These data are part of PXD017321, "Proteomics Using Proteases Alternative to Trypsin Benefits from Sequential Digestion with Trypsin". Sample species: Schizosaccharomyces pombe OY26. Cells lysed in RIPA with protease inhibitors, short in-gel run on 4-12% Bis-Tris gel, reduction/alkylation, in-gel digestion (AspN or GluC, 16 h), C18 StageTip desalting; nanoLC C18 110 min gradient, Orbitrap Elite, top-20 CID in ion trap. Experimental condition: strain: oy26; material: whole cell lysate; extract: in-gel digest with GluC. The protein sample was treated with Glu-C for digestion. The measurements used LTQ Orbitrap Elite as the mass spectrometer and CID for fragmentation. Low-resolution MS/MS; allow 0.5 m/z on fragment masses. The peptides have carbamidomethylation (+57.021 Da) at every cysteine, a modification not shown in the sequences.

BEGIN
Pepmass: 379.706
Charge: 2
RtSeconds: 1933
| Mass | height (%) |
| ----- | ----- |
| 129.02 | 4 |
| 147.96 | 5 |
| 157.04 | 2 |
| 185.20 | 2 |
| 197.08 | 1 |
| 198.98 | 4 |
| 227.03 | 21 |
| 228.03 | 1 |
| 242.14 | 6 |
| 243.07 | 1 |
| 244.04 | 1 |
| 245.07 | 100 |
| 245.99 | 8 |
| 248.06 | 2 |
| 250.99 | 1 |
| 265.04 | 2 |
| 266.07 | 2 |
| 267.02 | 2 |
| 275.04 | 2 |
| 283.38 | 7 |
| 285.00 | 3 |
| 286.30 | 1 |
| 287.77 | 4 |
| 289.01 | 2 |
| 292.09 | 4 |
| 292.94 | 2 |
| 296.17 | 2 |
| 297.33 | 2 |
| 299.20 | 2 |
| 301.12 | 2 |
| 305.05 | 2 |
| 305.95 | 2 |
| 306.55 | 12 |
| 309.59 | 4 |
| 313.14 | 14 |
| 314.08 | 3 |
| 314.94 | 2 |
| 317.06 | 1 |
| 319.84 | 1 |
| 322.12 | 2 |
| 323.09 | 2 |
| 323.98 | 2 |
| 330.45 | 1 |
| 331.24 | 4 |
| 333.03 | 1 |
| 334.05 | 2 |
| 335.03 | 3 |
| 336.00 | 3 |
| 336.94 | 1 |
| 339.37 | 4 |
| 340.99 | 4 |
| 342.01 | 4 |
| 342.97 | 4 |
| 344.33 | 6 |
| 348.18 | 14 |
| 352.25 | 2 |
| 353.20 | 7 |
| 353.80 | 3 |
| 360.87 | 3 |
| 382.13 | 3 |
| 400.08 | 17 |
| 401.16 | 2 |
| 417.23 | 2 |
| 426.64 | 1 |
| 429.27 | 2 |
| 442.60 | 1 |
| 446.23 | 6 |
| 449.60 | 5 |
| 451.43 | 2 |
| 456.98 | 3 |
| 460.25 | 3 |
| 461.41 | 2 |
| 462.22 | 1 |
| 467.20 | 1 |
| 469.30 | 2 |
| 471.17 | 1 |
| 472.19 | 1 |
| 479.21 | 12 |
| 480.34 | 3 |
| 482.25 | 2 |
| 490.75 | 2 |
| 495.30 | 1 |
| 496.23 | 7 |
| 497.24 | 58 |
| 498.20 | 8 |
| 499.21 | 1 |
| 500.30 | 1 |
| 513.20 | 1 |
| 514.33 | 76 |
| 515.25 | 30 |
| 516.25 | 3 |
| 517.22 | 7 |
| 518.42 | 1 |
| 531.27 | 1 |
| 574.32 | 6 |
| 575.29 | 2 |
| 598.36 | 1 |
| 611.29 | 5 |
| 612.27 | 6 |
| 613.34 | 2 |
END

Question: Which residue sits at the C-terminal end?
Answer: Glutamate (E)

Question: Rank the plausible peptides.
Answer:
1. KLASNPE | 0.99

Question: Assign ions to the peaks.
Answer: y1 (147.96), y2 (245.07), y4 (446.23), y5 (517.22), b2 (242.14), b3 (313.14), b4 (400.08), b5 (514.33), b6 (611.29), y2-H2O (227.03), y6-H2O (612.27), b5-H2O (496.23), b5-NH3 (497.24), b4 M+1 (401.16), b5-NH3 M+1 (498.20), b5 M+1 (515.25), y5 M+1 (518.42), y6-H2O M+1 (613.34)

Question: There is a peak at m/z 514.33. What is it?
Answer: m/z 514.33 represents b5, namely the first 5 residues (KLASN), charge 1+.

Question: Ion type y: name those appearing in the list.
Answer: y1, y2, y4 and y5.

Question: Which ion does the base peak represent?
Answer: That's y2 at m/z 245.07, in other words the last 2 residues (PE), charge 1+.

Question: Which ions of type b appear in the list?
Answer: b2, b3, b4, b5 and b6.